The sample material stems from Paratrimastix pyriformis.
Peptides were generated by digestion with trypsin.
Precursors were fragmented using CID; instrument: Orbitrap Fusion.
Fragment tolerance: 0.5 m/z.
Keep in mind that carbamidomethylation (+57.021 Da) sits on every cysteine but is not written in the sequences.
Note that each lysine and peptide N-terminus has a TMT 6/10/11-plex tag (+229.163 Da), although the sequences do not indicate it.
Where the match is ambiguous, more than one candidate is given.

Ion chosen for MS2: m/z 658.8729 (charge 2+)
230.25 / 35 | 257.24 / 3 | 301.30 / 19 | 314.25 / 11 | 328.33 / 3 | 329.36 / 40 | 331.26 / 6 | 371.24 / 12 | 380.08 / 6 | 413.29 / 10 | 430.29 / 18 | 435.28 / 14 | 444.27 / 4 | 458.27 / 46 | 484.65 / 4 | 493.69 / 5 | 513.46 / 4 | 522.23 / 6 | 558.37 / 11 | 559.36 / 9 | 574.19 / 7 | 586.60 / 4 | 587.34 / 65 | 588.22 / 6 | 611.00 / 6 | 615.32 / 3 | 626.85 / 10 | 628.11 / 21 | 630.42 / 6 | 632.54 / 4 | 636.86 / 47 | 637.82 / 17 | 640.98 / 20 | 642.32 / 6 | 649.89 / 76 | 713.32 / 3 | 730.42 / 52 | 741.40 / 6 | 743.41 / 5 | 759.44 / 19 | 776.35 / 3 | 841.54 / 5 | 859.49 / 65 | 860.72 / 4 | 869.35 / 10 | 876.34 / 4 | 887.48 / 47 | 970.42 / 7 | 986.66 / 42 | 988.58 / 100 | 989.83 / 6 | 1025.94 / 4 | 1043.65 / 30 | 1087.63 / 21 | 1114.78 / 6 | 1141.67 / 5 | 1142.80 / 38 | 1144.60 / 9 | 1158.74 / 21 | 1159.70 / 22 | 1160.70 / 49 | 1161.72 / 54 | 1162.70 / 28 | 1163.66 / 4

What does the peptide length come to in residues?
Peptide length = 10 residues.

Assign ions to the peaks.
331.26 -> y3 +GVR; 558.37 -> y5 +QV; 730.42 -> y7 +AT; 859.49 -> y8 +E; 988.58 -> y9 +E; 329.36 -> b1 +V; 458.27 -> b2 +E; 587.34 -> b3 +E; 759.44 -> b5 +AT; 887.48 -> b6 +Q; 986.66 -> b7 +V; 1043.65 -> b8 +G; 1142.80 -> b9 +V; 257.24 -> y2-NH3; 314.25 -> y3-NH3; 413.29 -> y4-NH3; 642.32 -> y6-NH3; 713.32 -> y7-NH3; 841.54 -> y8-H2O; 970.42 -> y9-H2O; 741.40 -> b5-H2O; 301.30 -> a1; 630.42 -> a4; 430.29 -> y4 or a2; 649.89 -> precursor-H2O^2; 588.22 -> b3+i

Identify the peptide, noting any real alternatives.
{"VEEATQVGVR": "secure, 99%"}